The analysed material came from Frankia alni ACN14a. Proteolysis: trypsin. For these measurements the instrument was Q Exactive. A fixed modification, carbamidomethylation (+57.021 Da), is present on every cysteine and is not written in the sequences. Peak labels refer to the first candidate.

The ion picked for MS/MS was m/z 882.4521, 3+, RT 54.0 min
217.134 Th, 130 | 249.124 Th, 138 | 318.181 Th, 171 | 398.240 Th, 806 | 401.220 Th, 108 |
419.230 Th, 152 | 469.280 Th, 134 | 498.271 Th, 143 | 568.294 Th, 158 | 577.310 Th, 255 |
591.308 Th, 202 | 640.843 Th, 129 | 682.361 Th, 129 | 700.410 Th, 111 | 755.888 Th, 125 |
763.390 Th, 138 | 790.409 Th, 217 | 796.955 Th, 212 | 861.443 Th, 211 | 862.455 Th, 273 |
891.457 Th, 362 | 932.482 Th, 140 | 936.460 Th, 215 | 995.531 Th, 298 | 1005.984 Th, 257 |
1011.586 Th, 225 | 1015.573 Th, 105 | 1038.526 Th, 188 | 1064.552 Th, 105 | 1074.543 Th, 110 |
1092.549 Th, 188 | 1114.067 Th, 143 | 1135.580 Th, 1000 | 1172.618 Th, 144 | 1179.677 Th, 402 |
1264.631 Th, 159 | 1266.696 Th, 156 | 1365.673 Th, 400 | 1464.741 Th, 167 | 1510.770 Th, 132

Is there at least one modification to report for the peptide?
None.

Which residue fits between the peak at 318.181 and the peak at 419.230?
A difference of 101.049 is observed; it matches threonine (T), residue mass 101.048.

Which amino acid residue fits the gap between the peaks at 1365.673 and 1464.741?
The residue mass of valine (V) is 99.068, which matches the gap of 99.068.

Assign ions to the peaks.
* 398.24 = y4
* 469.28 = y5 +A
* 790.41 = y8 +SSF
* 891.46 = y9 +T
* 1038.53 = y10 +F
* 1135.58 = y11 +P
* 568.29 = y11++
* 1264.63 = y12 +E
* 1365.67 = y13 +T
* 1464.74 = y14 +V
* 1114.07 = y20++
* 318.18 = b3 +LGF
* 419.23 = b4 +T
* 995.53 = b9
* 498.27 = b9++
* 591.31 = b10++ +W
* 640.84 = b11++ +V
* 1510.77 = b13 +TE
* 755.89 = b13++
* 401.22 = b4-H2O
* 682.36 = b12-H2O++
* 249.12 = int. FT
* 577.31 = int. PDKVH
* 763.39 = int. PDKVHW

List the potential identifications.
LGFTPDKVHWVTEPFTSSFAPGPK - very high, 99%

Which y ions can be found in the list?
y4, y5, y8, y9, y10, y11, y12, y13, y14 and y20.

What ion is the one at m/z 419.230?
At m/z 419.230: b4, corresponding to the first 4 residues (LGFT), charge 1+.

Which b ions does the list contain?
b3, b4, b9, b10, b11 and b13.